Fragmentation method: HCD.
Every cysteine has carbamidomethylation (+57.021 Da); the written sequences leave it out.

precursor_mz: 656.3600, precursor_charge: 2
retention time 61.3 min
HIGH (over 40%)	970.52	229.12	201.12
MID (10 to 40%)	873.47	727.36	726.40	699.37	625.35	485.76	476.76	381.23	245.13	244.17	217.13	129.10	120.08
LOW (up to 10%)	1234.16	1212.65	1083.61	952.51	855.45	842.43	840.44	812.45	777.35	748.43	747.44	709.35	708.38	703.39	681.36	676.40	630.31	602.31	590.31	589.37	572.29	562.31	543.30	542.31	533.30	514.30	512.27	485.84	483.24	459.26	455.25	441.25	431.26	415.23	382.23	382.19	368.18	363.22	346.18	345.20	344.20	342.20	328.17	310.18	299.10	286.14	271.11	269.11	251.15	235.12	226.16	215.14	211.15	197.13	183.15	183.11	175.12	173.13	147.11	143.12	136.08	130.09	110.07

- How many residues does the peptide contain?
  11 amino acid residues.

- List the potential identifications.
    VELPFTLMHPK (0.99)

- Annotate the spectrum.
  110.07 = imm(H); 120.08 = imm(F); 129.10 = y1-H2O; 130.09 = y1-NH3; 147.11 = y1; 183.15 = int LP-CO; 197.13 = int TL-H2O; 201.12 = a2; 211.15 = int LP; 215.14 = int TL; 217.13 = int PF-CO; 226.16 = y2-H2O; 229.12 = b2; 235.12 = int HP; 244.17 = y2; 245.13 = int PF; 269.11 = int MH; 328.17 = int PFT-H2O; 342.20 = b3; 346.18 = int PFT; 363.22 = y3-H2O; 381.23 = y3; 382.19 = int LMH; 459.26 = int LPFT; 476.76 = y8-H2O²⁺; 483.24 = int TLMH; 485.76 = y8²⁺; 512.27 = y4; 533.30 = y9-H2O²⁺; 542.31 = y9²⁺; 590.31 = int PFTLM; 625.35 = y5; 708.38 = y6-H2O; 726.40 = y6; 727.36 = int PFTLMH; 855.45 = y7-H2O; 873.47 = y7; 952.51 = y8-H2O; 970.52 = y8; 1083.61 = y9; 1212.65 = y10